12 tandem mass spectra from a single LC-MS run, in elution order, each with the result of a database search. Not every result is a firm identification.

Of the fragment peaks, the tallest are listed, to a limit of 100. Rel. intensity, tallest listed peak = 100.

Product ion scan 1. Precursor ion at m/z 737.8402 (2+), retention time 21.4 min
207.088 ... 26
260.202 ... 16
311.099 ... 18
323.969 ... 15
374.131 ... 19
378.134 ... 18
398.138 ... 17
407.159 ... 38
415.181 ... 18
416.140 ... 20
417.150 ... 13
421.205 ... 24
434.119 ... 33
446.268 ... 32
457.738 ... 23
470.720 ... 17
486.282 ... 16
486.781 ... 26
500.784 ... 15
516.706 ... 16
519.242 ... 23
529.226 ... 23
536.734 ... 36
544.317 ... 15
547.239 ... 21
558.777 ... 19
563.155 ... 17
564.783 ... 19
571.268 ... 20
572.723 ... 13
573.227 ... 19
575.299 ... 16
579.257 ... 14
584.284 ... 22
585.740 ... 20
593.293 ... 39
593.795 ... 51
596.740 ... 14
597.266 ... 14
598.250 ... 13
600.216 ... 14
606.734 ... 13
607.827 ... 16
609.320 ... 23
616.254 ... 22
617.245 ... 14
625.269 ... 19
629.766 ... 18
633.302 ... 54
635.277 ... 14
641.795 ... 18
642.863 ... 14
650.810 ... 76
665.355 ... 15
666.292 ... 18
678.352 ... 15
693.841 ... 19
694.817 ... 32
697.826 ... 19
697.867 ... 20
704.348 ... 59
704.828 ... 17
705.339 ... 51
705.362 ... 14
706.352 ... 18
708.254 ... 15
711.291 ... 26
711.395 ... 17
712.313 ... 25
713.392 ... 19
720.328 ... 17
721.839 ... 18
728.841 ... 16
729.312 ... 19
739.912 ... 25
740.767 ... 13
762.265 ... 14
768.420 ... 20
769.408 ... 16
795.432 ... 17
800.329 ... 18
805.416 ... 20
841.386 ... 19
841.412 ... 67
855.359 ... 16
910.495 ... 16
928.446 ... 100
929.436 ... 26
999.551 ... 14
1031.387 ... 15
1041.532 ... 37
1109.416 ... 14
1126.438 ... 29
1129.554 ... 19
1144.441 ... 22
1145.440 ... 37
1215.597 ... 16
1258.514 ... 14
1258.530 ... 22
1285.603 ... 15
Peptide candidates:
#1 SSDGSLSHEEDLAK, probability 99%
What each peak is: b5-H2O 416.140, y7++ 421.205, y4 446.268, a6 519.242, b6-H2O 529.226, b6 547.239, y10++ 564.783, b11++ 572.723, y5 575.299, y11-H2O++ 584.284, y11++ 593.293, y11++ isotope 593.795, b7-H2O 616.254, y12-H2O++ 641.795, y12++ 650.810, y6 704.348, prec-H2O++ 728.841, prec-NH3++ 729.312, y7 841.412, y8 928.446, y9 1041.532, b11-H2O 1126.438, b11 1144.441

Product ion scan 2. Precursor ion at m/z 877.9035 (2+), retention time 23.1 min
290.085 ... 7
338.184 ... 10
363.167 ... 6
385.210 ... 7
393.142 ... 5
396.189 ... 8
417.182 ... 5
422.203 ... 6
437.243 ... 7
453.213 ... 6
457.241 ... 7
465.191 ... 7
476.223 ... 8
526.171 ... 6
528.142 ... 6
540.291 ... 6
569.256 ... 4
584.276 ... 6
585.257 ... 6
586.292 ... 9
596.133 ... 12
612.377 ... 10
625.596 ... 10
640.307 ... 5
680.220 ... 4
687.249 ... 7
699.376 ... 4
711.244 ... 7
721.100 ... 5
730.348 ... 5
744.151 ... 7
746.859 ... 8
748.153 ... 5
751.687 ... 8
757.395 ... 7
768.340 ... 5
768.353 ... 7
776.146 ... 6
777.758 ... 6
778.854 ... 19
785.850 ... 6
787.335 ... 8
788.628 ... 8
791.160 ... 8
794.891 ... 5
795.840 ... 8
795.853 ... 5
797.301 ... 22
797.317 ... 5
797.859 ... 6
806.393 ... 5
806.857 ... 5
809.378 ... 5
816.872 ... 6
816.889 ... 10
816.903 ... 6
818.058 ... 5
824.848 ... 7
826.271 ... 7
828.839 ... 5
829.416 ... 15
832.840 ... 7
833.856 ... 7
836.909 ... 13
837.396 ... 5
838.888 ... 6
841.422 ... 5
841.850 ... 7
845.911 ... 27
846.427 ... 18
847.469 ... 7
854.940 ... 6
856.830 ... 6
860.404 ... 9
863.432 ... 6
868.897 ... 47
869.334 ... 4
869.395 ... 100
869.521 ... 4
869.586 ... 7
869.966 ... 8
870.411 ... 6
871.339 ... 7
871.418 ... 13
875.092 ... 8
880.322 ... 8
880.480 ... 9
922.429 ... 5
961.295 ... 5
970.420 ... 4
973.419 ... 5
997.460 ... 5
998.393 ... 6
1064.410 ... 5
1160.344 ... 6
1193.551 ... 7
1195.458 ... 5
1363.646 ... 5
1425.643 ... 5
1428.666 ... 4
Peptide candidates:
#1 QAKEEAQM[Oxidation]EVEQYR, probability 90%
What each peak is: y2 338.184, b4 457.241, b5-NH3 569.256, y9++ 585.257, b5 586.292, b7-NH3 768.353, prec-CH4SO++ 845.911, prec-H2O++ 868.897, prec-NH3++ 869.395, y7 970.420, b9-CH4SO 997.460

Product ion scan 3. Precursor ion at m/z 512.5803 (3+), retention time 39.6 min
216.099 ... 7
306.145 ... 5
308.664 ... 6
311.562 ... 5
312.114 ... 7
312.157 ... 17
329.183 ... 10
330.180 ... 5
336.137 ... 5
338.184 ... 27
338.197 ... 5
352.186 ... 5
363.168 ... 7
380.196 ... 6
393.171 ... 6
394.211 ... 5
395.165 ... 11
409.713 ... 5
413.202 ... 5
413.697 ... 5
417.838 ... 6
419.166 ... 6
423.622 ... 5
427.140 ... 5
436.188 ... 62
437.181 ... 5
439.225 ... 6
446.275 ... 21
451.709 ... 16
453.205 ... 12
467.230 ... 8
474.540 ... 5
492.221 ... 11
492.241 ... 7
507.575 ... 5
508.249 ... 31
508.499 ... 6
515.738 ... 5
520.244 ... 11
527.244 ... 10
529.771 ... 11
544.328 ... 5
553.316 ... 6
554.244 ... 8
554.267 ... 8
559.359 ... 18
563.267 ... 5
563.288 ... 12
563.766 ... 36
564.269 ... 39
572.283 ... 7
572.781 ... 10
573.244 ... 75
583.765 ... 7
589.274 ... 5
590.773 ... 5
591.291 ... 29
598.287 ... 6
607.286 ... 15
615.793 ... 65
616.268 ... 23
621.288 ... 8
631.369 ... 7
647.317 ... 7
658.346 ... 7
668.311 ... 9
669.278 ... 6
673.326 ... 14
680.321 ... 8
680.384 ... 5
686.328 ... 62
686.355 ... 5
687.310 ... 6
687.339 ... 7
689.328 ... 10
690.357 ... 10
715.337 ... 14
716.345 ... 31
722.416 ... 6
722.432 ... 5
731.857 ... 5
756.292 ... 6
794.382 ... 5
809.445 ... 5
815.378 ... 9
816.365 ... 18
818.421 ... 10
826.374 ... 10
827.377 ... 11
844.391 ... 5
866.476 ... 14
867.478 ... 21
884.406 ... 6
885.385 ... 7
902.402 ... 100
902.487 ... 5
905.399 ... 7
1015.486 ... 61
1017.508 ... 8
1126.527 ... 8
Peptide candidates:
#1 GTFSQLSELHC[Propionamide]DK, probability 99%
What each peak is: int. SQ 216.099, b3 306.145, int. HC[Propionamide] 312.114, int. SQL 329.183, int. FSQ 363.168, int. ELH 380.196, b4 393.171, y3-NH3 419.166, int. HC[Propionamide]D 427.140, y3 436.188, y7++ 451.709, y8++ 508.249, y9-H2O++ 563.267, y9-NH3++ 563.766, y9-NH3++ isotope 564.269, y9++ 572.283, y9++ isotope 572.781, y4 573.244, y10-NH3++ 607.286, y10++ 615.793, y5-H2O 668.311, y11-H2O++ 680.321, y5 686.328, y11++ 689.328, y6 815.378, y7-H2O 884.406, y7-NH3 885.385, y7 902.402, y8 1015.486, y9-NH3 1126.527

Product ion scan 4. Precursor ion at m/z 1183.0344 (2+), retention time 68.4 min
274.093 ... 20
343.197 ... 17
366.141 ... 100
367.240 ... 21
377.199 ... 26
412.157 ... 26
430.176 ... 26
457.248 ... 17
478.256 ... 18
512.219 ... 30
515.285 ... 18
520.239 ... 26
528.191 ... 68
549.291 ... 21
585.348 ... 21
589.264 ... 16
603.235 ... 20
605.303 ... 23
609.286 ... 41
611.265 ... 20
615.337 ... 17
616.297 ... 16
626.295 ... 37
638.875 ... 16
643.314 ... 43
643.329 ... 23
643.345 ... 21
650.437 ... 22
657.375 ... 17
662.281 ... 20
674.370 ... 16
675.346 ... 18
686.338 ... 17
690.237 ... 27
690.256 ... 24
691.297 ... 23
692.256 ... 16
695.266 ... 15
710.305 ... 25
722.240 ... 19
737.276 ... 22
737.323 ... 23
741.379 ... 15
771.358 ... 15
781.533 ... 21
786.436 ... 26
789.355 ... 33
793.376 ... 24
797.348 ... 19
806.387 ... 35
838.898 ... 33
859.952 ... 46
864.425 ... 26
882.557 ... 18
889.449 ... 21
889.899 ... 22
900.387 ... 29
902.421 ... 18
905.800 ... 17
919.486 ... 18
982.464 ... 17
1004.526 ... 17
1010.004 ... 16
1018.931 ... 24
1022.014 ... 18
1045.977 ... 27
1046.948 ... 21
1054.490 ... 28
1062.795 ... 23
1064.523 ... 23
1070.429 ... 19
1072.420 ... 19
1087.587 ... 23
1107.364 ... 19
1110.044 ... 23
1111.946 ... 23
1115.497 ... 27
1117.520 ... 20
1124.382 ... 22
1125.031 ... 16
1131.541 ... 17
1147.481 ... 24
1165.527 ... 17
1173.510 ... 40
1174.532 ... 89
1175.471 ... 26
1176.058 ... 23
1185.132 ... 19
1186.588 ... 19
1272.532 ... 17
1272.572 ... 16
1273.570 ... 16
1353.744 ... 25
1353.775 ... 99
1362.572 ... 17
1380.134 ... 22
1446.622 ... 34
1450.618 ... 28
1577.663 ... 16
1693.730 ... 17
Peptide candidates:
#1 QWNTLYLC[Propionamide]GTDEYGTATETK, probability 90%
What each peak is: y3 377.199, b3-NH3 412.157, y4 478.256, b4-H2O 512.219, y5 549.291, b5-NH3 626.295, b5 643.314, y14-H2O++ 771.358, b6-NH3 789.355, b6 806.387, prec-NH3++ 1174.532, y12 1272.572, y12 isotope 1273.570, y13 1446.622

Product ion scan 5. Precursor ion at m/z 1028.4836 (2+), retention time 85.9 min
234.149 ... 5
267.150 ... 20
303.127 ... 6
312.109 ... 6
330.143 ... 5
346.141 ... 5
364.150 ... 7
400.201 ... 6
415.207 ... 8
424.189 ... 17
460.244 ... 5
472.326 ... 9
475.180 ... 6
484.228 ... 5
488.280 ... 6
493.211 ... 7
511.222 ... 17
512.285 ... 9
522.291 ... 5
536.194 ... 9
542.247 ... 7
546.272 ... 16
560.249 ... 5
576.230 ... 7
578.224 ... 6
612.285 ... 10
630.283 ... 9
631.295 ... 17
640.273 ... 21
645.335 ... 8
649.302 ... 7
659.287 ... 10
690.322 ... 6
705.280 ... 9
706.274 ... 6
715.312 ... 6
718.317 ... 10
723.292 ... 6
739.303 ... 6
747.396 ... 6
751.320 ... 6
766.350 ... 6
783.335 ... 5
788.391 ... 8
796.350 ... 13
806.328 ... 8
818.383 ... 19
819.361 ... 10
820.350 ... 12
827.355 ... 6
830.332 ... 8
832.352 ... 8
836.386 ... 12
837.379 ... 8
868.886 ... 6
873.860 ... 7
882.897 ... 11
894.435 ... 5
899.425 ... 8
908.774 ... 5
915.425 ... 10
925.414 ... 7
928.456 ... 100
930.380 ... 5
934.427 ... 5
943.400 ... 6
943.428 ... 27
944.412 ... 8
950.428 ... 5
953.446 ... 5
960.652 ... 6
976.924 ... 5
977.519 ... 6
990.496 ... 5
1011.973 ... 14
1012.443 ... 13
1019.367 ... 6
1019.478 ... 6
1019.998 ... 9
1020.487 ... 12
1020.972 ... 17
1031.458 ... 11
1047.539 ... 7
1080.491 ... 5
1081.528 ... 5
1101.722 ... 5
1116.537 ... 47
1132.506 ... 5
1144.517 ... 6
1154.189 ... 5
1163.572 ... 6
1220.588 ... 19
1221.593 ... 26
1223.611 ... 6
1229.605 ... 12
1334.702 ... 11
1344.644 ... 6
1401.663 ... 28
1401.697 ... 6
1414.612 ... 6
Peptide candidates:
#1 STNGDTFLGGEDFDQALLR, probability 90%
What each peak is: b3 303.127, y4 472.326, b5 475.180, b6 576.230, b7-H2O 705.280, b7-NH3 706.274, b7 723.292, b8-H2O 818.383, b8-NH3 819.361, b8 836.386, y17++ 934.427, b10 950.428, y8 977.519, prec-H2O++ 1019.478, y10 1163.572, y11 1220.588, y11 isotope 1221.593

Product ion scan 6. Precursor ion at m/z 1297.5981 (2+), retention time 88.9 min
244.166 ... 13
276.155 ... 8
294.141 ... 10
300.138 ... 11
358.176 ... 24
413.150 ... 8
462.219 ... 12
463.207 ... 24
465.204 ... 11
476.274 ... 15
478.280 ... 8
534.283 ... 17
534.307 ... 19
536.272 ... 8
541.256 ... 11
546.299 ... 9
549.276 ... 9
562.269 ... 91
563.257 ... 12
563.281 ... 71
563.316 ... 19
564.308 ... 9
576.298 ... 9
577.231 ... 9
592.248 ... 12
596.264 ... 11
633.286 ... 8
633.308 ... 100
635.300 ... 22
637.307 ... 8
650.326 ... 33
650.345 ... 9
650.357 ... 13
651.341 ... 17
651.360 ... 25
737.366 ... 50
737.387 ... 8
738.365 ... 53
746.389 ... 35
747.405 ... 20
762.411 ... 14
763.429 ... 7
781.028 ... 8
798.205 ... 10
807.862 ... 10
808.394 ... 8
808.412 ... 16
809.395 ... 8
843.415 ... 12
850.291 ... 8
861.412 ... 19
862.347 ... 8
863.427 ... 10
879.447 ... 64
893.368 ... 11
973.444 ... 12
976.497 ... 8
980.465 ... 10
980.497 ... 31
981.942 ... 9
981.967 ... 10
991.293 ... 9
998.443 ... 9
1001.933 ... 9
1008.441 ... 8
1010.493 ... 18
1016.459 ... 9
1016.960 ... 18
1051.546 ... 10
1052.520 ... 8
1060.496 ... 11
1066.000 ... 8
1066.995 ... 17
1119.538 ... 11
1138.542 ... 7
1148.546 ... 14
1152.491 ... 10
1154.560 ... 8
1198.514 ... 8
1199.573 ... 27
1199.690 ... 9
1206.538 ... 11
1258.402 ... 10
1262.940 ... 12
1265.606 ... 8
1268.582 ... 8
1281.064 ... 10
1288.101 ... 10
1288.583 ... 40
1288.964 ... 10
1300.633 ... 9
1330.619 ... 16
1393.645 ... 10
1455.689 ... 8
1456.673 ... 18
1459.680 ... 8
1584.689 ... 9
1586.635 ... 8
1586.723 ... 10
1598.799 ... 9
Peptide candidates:
#1 LC[Propionamide]YVALDFEQEMAMAASSSSLEK, probability 90%
What each peak is: y2 276.155, y4 476.274, y11++ 541.256, y6-NH3 633.308, y6 650.345, y7 737.366, y8 808.412, y9 879.447, y10 1010.493, prec-H2O++ 1288.583, b13 1584.689

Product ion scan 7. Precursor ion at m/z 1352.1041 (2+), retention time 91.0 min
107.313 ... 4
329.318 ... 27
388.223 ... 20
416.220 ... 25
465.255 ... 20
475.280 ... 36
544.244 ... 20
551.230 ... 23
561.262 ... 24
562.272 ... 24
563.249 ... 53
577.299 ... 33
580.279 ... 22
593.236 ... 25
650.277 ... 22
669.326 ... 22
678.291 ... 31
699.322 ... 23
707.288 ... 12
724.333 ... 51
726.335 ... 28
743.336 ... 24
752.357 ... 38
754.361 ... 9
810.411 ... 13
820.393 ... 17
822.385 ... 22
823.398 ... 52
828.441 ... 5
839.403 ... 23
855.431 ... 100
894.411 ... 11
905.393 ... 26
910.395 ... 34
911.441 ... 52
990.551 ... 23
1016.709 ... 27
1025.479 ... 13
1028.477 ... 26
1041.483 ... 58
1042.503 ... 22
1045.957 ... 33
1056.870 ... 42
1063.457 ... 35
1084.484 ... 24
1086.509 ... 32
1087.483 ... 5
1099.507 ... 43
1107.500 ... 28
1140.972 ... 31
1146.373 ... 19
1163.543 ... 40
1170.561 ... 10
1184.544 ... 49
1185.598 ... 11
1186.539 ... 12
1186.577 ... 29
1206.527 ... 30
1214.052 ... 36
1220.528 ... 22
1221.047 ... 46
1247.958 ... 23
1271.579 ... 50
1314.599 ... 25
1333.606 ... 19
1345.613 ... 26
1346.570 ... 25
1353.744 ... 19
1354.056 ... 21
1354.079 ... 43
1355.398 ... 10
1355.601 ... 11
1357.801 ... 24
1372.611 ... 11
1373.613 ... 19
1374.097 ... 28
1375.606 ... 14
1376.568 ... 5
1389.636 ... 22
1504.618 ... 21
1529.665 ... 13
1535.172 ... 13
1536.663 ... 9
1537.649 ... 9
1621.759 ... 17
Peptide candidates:
#1 YTNLSYIGEGAYGMVC[Propionamide]SAYDNVNK, probability 90%
What each peak is: b5-H2O 561.262, b6-H2O 724.333, y6 752.357, y7 823.398, b7 855.431, b9 1041.483, y9 1084.484, y11 1314.599, b13-NH3 1372.611, b13 1389.636

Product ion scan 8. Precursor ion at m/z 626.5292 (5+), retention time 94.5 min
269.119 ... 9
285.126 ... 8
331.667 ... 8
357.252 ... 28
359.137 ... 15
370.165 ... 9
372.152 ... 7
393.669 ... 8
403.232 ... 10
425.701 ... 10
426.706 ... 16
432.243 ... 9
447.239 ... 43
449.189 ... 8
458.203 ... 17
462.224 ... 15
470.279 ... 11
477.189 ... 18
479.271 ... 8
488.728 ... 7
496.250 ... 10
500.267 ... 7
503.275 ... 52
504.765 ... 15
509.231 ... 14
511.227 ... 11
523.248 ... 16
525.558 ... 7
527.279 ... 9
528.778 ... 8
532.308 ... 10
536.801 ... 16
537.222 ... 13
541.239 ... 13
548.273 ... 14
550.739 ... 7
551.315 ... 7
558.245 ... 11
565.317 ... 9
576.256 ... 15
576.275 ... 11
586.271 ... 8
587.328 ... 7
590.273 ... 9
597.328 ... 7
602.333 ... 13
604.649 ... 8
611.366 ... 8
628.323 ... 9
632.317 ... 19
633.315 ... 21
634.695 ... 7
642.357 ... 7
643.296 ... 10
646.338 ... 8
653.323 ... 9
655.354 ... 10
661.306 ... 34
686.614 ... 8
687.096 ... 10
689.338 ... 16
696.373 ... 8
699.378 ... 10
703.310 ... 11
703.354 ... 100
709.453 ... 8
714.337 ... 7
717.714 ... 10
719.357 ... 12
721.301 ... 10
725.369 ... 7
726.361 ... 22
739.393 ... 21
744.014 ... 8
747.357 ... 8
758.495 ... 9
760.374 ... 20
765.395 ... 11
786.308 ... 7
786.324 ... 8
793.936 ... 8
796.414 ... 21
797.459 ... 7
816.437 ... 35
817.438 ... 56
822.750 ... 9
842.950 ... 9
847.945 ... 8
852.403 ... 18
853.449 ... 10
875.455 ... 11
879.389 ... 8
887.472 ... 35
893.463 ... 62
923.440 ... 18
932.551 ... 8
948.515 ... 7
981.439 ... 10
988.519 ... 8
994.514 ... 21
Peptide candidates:
#1 ALSDHHVYLEGTLLKPNM[Oxidation]VTPGHAC[Propionamide]PIK, probability 90%
What each peak is: y3 357.252, int. PNM[Oxidation] 359.137, y8++ 447.239, b8++ 462.224, y14+++ 527.279, int. PGHAC[Propionamide] 537.222, y5 602.333, a6 633.315, b6-H2O 643.296, y18+++ 655.354, b6 661.306, y13++ 726.361, y6 739.393, b7 760.374, y7 796.414, y8 893.463, b8 923.440, y9 994.514
Probable second peptide in the scan: AVC[Propionamide]MLSNTTAIAEAWAR, 3+, precursor 626.98. Ions: y4 503.275, y5 632.317, y6 703.354, y7 816.437, y8 887.472, y9 988.519

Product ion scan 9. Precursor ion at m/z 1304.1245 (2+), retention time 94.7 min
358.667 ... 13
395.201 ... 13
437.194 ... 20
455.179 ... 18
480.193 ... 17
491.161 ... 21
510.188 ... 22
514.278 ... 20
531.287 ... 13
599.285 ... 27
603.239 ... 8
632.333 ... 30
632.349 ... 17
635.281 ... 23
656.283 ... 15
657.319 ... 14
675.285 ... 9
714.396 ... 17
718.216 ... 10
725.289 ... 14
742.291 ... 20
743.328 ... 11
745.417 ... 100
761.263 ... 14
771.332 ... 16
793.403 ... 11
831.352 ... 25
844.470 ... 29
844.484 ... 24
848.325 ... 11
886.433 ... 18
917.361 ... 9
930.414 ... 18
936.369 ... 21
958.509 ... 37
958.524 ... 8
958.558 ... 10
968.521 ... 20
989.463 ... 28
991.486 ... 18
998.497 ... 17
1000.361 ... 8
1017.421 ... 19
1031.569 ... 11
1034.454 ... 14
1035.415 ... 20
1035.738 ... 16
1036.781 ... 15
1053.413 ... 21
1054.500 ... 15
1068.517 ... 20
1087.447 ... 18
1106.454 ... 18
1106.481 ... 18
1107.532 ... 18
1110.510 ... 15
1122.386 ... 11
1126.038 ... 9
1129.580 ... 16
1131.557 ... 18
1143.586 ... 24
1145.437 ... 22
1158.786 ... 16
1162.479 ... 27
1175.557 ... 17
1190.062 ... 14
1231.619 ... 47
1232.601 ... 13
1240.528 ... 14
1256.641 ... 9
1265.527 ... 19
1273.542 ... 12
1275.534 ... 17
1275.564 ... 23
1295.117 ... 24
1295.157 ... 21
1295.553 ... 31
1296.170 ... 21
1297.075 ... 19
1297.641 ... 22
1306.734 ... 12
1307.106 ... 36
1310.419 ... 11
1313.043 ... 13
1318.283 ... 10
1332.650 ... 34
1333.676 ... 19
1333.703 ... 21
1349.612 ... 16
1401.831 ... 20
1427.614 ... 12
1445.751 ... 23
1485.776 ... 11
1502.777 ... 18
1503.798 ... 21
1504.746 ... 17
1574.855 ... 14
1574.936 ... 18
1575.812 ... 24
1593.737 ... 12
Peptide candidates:
#1 LNEDMAC[Propionamide]SVAGITSDANVLTNELR, probability 99%
What each peak is: b4-NH3 455.179, y4 531.287, b5 603.239, y5 632.333, y6 745.417, y7 844.484, b7 848.325, y8 958.524, y20++ 1068.517, b10-H2O 1087.447, y21++ 1126.038, b11 1162.479, y11 1231.619, b12 1275.564, prec-H2O++ 1295.117, y13 1445.751, y14 1502.777

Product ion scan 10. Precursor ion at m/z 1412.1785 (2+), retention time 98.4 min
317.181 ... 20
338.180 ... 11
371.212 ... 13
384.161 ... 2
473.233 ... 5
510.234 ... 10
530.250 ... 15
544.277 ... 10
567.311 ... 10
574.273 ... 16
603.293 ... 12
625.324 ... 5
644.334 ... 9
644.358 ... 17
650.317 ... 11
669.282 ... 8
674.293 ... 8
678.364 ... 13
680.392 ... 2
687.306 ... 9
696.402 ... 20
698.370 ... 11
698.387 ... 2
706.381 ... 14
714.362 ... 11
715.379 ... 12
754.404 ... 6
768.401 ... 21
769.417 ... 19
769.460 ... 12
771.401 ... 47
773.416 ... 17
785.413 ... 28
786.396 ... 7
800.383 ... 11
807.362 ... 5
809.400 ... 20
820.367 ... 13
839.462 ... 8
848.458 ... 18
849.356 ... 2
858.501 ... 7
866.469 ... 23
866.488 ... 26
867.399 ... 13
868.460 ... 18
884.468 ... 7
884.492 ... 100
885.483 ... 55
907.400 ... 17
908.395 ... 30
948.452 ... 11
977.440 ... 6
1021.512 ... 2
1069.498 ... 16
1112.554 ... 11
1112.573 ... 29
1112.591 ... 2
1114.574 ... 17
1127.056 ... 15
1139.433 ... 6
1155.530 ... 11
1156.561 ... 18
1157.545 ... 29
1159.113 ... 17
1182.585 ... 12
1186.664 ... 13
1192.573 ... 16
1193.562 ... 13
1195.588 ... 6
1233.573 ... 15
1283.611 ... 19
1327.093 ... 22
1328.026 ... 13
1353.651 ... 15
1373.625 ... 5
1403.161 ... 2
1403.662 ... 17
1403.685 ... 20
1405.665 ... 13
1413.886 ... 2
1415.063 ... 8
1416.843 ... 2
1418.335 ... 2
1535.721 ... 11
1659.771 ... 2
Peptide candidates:
#1 AVSTGVQAGIPMPC[Propionamide]FTTALSFYDGYR, probability 90%
What each peak is: y2 338.180, y4 510.234, b7-H2O 625.324, b9 771.401, y6 820.367, b10-H2O 866.469, b10 884.492, y7 907.400, b12 1112.573, y10 1192.573, y21-H2O++ 1195.588, y23++ 1283.611, prec-H2O++ 1403.161, prec-NH3++ 1403.662

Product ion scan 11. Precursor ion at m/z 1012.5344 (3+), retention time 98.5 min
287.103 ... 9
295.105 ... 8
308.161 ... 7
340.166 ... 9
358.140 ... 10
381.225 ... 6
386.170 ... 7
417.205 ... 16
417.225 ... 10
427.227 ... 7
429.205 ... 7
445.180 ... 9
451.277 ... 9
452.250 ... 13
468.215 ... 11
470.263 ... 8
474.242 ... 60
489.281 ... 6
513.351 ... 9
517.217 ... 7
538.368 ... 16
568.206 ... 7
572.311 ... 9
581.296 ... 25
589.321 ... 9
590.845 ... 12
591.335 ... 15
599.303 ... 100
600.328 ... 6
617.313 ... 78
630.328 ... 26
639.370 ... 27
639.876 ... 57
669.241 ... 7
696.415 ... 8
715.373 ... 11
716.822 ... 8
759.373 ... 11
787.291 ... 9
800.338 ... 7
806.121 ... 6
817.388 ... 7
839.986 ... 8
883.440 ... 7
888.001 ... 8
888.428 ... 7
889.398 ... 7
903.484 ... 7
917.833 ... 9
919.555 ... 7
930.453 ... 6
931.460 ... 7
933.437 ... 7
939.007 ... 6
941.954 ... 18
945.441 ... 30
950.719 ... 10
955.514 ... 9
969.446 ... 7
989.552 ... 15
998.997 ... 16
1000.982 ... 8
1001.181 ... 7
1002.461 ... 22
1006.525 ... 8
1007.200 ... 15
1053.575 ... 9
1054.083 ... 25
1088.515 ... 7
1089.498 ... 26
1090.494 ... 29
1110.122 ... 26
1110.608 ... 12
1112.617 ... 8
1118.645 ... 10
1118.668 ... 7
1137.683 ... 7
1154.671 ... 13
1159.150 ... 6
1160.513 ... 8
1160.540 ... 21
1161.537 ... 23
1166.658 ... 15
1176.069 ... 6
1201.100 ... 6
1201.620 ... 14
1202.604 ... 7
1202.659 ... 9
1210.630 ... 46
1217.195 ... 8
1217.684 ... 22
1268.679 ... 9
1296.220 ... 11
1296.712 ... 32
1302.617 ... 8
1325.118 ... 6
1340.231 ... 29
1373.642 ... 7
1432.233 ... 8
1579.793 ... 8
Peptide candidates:
#1 DGNASGTTLLEALDC[Propionamide]ILPPTRPTDKPLR, probability 90%
What each peak is: b3 287.103, b4 358.140, y4 513.351, y10++ 590.845, y11++ 639.370, b9-NH3 800.338, y15-H2O++ 888.001, b10 930.453, b10 isotope 931.460, prec-H2O+++ 1006.525, y18++ 1053.575, y19++ 1110.122, y20++ 1166.658, y21++ 1217.195, y23++ 1296.220, y23++ isotope 1296.712
Probable second peptide in the scan: SSLESIPLTLLPAAAAAGAAAASGGEEGVGGAGGR, 3+, precursor 1012.86. Ions: y6 474.242, b6 617.313, y9 759.373, y11 945.441, y12 1002.461, y13 1089.498, b11 1154.671, y14 1160.540, y17 1373.642

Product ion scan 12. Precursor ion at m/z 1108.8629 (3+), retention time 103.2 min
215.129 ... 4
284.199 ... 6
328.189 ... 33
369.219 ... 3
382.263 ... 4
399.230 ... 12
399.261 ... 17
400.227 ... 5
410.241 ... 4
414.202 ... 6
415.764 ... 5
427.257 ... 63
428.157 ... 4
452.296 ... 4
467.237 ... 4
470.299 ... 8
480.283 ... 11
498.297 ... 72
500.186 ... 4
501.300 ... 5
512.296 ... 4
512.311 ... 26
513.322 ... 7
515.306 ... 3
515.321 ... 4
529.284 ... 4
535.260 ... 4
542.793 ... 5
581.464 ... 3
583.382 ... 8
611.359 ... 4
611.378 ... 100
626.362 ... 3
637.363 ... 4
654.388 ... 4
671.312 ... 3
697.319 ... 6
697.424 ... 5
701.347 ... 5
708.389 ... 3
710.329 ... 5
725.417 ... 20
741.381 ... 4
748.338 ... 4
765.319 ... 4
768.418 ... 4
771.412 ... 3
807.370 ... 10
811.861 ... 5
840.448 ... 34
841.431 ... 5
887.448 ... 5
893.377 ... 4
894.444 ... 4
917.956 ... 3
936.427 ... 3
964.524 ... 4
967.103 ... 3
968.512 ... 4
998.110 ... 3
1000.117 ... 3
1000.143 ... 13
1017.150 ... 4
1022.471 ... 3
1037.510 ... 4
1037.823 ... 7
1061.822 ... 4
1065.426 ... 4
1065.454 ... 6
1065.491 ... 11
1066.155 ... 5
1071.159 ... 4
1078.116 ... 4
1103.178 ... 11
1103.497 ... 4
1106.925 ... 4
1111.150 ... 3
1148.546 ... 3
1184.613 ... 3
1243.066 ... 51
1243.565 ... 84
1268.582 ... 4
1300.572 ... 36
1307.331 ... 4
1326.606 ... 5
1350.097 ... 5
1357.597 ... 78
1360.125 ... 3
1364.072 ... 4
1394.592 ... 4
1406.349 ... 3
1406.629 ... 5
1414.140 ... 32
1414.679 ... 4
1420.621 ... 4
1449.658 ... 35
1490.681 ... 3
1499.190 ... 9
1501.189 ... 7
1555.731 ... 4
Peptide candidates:
#1 VDIVAINDPFIDLNYMVYM[Oxidation]FQYDSTHGK, probability 55%
#2 VDIVAINDPFIDLNYM[Oxidation]VYMFQYDSTHGK, probability 35%
Positional isomers that this scan does not fully resolve.
What each peak is (first sequence): int. IVA 284.199, b3 328.189, a4 399.261, int. AIND 414.202, b4 427.257, a5 470.299, b5-H2O 480.283, b5 498.297, a6 583.382, b6 611.378, a7 697.424, b7-NH3 708.389, b7 725.417, y7 807.370, y13++ 811.861, b8 840.448, y14++ 893.377, y9-NH3 1065.454, prec-NH3+++ 1103.178, y20++ 1243.066, y20++ isotope 1243.565, y21-CH4SO++ 1268.582, y21++ 1300.572, y22++ 1357.597, y23++ 1414.140, y24++ 1449.658, y25-NH3++ 1490.681, y25++ 1499.190, y26++ 1555.731

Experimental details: Taxonomy: Homo sapiens. Cortex homogenised, sarkosyl-insoluble fraction isolated by ultracentrifugation, FASP trypsin digestion with acrylamide alkylation, C18 desalting; nanoElute C18 90 min gradient on timsTOF Pro in DDA-PASEF mode. Recorded for this sample: material: cerebral cortex; clinical group: Alzheimer disease; extract: sarkosyl-insoluble fraction. The digestion used trypsin. These spectra were measured on timsTOF Pro.